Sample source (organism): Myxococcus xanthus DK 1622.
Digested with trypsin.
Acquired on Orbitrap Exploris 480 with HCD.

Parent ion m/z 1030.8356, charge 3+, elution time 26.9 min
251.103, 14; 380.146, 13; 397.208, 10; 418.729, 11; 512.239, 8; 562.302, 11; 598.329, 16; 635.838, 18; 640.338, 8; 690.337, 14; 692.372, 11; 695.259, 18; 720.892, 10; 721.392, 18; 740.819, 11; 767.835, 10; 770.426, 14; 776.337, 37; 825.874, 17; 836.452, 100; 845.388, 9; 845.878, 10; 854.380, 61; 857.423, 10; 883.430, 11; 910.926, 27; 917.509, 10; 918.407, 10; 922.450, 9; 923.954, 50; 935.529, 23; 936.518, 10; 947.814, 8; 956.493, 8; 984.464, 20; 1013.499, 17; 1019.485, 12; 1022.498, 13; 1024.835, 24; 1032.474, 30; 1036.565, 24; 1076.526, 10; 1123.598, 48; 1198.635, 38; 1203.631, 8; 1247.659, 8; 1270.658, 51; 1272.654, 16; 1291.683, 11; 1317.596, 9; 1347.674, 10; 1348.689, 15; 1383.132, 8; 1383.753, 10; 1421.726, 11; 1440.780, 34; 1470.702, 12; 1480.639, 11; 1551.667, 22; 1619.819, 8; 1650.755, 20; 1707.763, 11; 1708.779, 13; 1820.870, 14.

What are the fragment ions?
- 836.452: y(7)+
- 854.380: b(16)++
- 1270.658: y(11)+
- 1123.598: y(10)+
- 1198.635: y(22)++
- 776.337: b(14)++
- 1440.780: y(13)+
- 910.926: b(17)++
- 1024.835: p-H2O+++
- 1036.565: y(9)+
- 935.529: y(8)+
- 1551.667: b(14)+
- 984.464: b(18)++
- 1650.755: b(15)+
- 695.259: b(6)+
- 635.838: y(11)++
- 721.392: y(6)-H2O+
- 825.874: b(15)++
- 770.426: y(14)++
- 251.103: b(2)+
- 1820.870: b(17)+
- 380.146: b(3)+
- 1708.779: b(16)+ 13C
- 740.819: b(13)++
- 562.302: y(10)++
- 692.372: y(12)++
- 418.729: y(7)++
- 1480.639: b(13)+
- 1291.683: y(24)++
- 1707.763: b(16)+
- 720.892: y(13)++
- 767.835: b(14)-NH3++
- 1347.674: b(25)++
- 917.509: y(8)-H2O+
- 397.208: y(3)+
- 845.878: b(16)-NH3++
- 1383.753: y(12)+
- 845.388: b(16)-H2O++
- 1317.596: b(12)+
- 640.338: y(5)+
- 512.239: y(4)+

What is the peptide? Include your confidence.
1. SYEEGEPPRGNTYAVGLFSTVPVKDSYK: 99%

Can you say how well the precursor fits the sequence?
The expected m/z is 1030.8400, making the error -4.3 ppm.

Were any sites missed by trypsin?
2 (after R9 and K24).